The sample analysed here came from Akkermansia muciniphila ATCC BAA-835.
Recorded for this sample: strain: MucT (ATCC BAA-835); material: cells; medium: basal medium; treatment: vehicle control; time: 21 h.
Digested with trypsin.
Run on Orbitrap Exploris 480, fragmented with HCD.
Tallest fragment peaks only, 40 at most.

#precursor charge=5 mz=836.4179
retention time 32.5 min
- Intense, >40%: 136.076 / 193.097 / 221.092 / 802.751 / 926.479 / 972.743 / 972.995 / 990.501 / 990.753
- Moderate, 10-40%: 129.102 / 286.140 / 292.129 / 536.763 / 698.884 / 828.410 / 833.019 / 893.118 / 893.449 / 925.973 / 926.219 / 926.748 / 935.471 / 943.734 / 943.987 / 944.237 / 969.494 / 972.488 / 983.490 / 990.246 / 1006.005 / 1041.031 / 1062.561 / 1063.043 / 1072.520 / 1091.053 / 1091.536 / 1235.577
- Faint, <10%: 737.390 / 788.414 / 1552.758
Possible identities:
1) GYADASVRPDIQEVGVDPKTGYGQINIVYHVTEGNPYR - 60%
Neutral mass: 4177.053 Da
Ions assigned:
- immonium Y, 136.076
- a2, 193.097
- b2, 221.092
- int(EVG), 286.140
- b3, 292.129
- y9^2, 536.763
- y21^3, 802.751
- p-NH3^5, 833.019
- y24^3, 893.118
- y15-NH3^2, 893.449
- y8, 935.471
- b19-H2O^2, 990.501
- b20-H2O^2, 1041.031
- y9, 1072.520
- y19^2, 1091.053
- y10, 1235.577